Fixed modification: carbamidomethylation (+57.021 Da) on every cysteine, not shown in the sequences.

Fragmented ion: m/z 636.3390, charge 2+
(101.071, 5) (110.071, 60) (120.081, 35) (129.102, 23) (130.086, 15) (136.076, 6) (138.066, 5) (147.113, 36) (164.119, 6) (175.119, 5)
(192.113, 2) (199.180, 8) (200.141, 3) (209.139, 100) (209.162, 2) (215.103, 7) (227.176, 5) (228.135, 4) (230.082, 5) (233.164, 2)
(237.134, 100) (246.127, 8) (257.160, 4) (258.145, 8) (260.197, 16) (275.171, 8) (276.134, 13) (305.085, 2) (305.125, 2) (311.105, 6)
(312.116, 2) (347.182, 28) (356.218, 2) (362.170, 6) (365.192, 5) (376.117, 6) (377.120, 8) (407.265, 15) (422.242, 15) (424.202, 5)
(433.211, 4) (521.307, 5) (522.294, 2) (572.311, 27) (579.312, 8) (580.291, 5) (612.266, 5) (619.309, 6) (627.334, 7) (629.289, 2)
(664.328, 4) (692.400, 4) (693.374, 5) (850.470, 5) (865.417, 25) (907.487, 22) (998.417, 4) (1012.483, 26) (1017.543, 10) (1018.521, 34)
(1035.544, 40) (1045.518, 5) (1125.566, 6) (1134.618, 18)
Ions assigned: 147.113 (y1); 260.197 (y2); 407.265 (y3); 522.294 (y4); 579.312 (y5); 692.400 (y6); 850.470 (y8); 907.487 (y9); 1035.544 (y10); 1134.618 (y11); 237.134 (b2); 365.192 (b3); 865.417 (b9); 433.211 (b9++); 1012.483 (b10); 1125.566 (b11); 129.102 (y1-H2O); 130.086 (y1-NH3); 1017.543 (y10-H2O); 1018.521 (y10-NH3); 424.202 (b9-H2O++); 209.139 (a2); 627.334 (precursor-H2O++); 200.141 (internal-VQ-CO); 228.135 (internal-VQ); 101.071 (imm(Q)); 110.071 (imm(H)); 120.081 (imm(F))
What it could be:
- HVQGGTLGDFIK (very high)
Chemical formula: C57H90N16O17; Theoretical neutral mass: 1270.6670 Da; Intensity explained: 72%; Taxon: Psylliodes chrysocephalus; Measured neutral mass: 1270.663 Da

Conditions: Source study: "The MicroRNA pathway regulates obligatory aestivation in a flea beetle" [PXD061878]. The sample was prepared from Psylliodes chrysocephalus. Sample details: material: whole body, adult females (pool of 4). Digestion was done with trypsin. Instrument: Q Exactive, HCD.